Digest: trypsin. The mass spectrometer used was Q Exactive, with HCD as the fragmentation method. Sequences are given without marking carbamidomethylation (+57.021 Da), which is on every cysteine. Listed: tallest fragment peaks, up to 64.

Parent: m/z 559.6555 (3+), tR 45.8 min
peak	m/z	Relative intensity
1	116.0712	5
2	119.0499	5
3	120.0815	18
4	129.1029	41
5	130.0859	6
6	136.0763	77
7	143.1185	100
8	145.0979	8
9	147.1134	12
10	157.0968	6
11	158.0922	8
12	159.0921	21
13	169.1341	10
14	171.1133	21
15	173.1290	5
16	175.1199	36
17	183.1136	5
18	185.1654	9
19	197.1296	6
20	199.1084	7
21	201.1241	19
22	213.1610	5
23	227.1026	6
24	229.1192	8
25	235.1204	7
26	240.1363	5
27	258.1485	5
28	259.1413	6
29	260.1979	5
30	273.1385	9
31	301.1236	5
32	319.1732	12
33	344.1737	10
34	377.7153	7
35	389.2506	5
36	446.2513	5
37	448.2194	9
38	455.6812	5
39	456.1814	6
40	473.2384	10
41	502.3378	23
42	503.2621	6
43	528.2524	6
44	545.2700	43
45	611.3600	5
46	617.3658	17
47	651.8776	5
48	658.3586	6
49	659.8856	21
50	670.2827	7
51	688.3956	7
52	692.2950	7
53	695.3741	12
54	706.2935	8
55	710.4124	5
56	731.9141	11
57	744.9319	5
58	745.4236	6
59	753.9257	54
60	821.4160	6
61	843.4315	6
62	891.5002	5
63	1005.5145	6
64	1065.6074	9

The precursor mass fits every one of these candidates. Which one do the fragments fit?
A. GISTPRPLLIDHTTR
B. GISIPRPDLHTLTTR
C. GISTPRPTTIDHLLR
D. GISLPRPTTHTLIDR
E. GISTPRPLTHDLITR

E, peptide GISTPRPLTHDLITR. Match counts for b and y ions: 8 for A, 5 for B, 9 for C, 7 for D and 12 for E.

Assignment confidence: 0.99
Peaks accounted for:
* 175.1199 = y1
* 389.2506 = y3
* 502.3378 = y4
* 617.3658 = y5
* 377.7153 = y6^2
* 1065.6074 = y9
* 611.3600 = y10^2
* 659.8856 = y11^2
* 710.4124 = y12^2
* 753.9257 = y13^2
* 171.1133 = b2
* 258.1485 = b3
* 158.0922 = y1-17
* 259.1413 = y2-17
* 240.1363 = b3-18
* 143.1185 = a2
* 173.1290 = internal IS-28
* 183.1136 = internal IS-18
* 199.1084 = internal TP
* 201.1241 = internal IS
* 229.1192 = internal DL